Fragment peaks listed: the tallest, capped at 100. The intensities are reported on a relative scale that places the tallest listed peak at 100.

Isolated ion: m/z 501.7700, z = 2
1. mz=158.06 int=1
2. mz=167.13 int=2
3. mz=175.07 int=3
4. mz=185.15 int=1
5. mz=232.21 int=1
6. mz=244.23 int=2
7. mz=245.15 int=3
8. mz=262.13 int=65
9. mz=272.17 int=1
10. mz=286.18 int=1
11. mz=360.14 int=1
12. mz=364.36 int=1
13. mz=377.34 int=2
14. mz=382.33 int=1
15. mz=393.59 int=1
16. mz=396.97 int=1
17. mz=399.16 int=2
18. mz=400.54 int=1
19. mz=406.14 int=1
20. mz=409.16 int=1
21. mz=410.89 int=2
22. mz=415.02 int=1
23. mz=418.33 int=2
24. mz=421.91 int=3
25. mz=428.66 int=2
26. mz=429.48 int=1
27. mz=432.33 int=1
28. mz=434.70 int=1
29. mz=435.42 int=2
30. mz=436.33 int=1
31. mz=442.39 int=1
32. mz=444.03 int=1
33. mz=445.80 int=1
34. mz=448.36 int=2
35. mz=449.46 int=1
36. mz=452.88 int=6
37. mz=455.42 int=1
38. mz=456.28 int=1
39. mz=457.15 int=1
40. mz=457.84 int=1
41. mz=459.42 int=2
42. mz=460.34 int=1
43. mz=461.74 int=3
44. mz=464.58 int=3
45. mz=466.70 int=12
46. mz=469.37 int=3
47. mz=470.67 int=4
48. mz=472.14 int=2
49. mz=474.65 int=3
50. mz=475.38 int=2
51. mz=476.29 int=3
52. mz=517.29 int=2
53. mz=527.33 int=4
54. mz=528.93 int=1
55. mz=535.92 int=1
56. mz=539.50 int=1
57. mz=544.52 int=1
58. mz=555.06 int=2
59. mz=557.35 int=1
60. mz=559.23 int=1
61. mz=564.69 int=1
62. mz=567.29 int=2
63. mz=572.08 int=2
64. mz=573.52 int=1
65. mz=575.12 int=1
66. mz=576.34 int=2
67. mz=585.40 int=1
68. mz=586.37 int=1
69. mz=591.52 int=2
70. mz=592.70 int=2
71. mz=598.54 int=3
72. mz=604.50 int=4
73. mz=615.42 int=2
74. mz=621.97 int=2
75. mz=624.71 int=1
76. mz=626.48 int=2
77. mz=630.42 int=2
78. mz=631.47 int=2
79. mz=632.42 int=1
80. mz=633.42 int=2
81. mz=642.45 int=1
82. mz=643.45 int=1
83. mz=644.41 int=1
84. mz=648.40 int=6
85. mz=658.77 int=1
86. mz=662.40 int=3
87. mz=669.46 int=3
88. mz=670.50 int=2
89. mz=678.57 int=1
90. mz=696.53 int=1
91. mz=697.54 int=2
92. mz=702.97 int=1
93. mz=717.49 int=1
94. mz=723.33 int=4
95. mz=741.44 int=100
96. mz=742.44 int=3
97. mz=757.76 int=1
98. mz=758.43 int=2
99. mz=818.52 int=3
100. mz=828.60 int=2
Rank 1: (+27.99)-RTLQVDSR
Est. probability: 0.85
Formula: C40H71N15O15; Precursor error: +0.0 ppm; Measured neutral mass: 1001.525 Da; Residues whose order the peaks leave open: T2-L3
Assignments: y1 = 175.07; y2-H2O = 244.23; y2-NH3 = 245.15; y2 = 262.13; b3 = 399.16; y4 = 476.29; b4 = 527.33; y5 = 604.50; b5 = 626.48; b6-H2O = 723.33; b6 = 741.44; b6 iso1 = 742.44; y7 = 818.52; b7 = 828.60

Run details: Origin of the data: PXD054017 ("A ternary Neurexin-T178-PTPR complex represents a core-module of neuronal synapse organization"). The study's record names Mus musculus and Rattus norvegicus. Sample details: material: brain membrane fraction; treatment: affinity purification with anti-RTN4R; method: Orbitrap Elite, CID top10. Peptides were produced with trypsin as the protease. Low-resolution MS/MS; allow 0.5 m/z on fragment masses.